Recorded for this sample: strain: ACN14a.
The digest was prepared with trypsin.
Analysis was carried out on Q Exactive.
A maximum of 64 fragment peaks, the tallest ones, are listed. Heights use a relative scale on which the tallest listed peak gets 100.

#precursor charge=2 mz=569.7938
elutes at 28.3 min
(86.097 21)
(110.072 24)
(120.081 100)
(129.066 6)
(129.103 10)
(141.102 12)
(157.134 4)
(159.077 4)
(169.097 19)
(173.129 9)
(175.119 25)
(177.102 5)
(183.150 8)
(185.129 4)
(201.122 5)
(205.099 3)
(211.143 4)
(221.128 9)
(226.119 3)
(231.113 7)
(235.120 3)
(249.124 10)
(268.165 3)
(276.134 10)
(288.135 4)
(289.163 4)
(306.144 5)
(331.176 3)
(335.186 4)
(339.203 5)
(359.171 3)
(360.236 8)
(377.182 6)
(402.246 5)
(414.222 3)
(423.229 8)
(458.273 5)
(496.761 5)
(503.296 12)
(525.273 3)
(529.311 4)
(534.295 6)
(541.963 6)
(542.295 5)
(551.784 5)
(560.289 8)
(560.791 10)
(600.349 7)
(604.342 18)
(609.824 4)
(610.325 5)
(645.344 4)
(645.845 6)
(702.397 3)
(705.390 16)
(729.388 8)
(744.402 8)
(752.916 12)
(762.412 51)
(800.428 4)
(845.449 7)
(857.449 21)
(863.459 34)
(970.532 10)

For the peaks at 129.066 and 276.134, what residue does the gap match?
The gap comes to 147.068. The residue that fits is phenylalanine (F), residue mass 147.068.

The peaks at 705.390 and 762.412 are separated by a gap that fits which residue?
The interval measures 57.022 and matches glycine (G), residue mass 57.021.

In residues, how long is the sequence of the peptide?
Number of residues: 11.

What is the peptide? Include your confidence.
AGFTGTTTLNR [99%]

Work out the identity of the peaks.
immonium F at 120.081, y7 at 762.412, y8 at 863.459, y1 at 175.119, immonium L/I at 86.097, y5 at 604.342, y6 at 705.390, y4 at 503.296, b3 at 276.134, precursor-H2O²⁺ at 560.791, internal-FT at 249.124, internal-FT-CO at 221.128, y7-H2O at 744.402, y8-H2O²⁺ at 423.229, internal-FT-H2O at 231.113, y8-H2O at 845.449, b2 at 129.066, b4 at 377.182, y9-H2O²⁺ at 496.761, internal-GFT at 306.144, y3 at 402.246, internal-GF-CO at 177.102, y2 at 289.163, internal-GFT-H2O at 288.135, internal-TG at 159.077, b4-H2O at 359.171, y10-H2O²⁺ at 525.273, internal-GF at 205.099
Likely co-fragmented peptide: APLGAEAAPSVR, charge 2, m/z 569.81; its peaks: b2 at 169.097, b4 at 339.203, y4 at 458.273, y5 at 529.311, y6 at 600.349, b7 at 610.325, y7 at 729.388, y8 at 800.428, y9 at 857.449, y10 at 970.532